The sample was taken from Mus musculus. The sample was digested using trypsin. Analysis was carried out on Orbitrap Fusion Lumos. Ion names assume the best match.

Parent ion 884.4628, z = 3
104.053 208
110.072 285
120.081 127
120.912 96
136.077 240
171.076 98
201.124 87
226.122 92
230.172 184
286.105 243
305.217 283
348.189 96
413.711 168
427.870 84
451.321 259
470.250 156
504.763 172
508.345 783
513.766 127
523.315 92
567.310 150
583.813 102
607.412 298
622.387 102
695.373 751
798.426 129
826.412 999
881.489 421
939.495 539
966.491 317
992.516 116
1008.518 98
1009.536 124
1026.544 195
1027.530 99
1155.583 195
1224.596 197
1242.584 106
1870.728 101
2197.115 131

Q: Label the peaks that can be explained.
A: 451.321 (y1), 508.345 (y2), 607.412 (y3), 881.489 (y6), 1009.536 (y7), 567.310 (b2), 695.373 (b3), 826.412 (b4), 939.495 (b5), 1026.544 (b6), 1155.583 (b7), 1242.584 (b8), 992.516 (y7-NH3), 1008.518 (b6-H2O), 1224.596 (b8-H2O), 201.124 (int. LS), 104.053 (immonium M), 120.081 (immonium F), 305.217 (whole tag)

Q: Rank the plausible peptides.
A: [+304.2071]-FDQMLSESVTSIQGGC[+57.0215]VGK[+304.2071]
Reliability: very strong
Close rivals: none

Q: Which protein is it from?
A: BBSome complex member BBS7 (Bbs7, Q8K2G4), residues 281 to 299.

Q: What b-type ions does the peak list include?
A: b2, b3, b4, b5, b6, b7 and b8.

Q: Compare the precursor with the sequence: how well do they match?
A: From the calculated m/z, 884.4603, an error of +2.8 ppm follows.

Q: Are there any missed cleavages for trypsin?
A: No.